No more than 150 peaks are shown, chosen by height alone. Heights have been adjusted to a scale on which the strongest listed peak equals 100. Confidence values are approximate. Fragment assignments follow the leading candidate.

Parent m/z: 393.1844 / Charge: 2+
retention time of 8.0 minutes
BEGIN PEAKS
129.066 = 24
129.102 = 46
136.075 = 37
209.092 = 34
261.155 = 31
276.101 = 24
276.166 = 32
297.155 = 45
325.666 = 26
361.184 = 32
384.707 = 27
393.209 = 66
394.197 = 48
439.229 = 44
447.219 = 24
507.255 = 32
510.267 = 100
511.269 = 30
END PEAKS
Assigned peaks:
- 276.166: y2
- 439.229: y3
- 510.267: y4
- 129.066: b2
- 276.101: b3
- 361.184: p-CH4SO++
- 136.075: Y immonium
- 511.269: y4 iso1
Top candidate: AGM[+15.9949]AYTR [0.98]
Monoisotopic mass: 784.3538 Da | Backbone bonds with an ion: 4 of 6 | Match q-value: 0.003 | Precursor neutral mass: 784.354 Da | Order not fixed by the main ion series: A1-G2, T6-R7

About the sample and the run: Sample details: material: biological traces on historical clothing; extract: SDS-PAGE single band, trypsin digest. Cleavage enzyme: trypsin. Measured on Orbitrap Astral.